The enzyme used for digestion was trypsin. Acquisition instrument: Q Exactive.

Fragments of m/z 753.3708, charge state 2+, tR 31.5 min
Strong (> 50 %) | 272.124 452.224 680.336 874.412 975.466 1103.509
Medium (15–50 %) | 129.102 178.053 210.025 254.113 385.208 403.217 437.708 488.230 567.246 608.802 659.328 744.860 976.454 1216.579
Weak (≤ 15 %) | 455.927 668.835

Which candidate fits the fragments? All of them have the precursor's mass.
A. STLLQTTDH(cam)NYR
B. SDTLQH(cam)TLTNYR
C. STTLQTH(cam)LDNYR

Answer: C
Looking at matched b and y ions, we get 2 for A, 1 for B and 11 for C.

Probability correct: 0.90
Peak identities:
272.124,b3-H2O
385.208,b4-H2O
403.217,b4
437.708,y6 2+
452.224,y3
488.230,y7 2+
567.246,y4
608.802,y9 2+
659.328,y10 2+
680.336,y5
744.860,prec-NH3 2+
874.412,y6
975.466,y7
1103.509,y8
1216.579,y9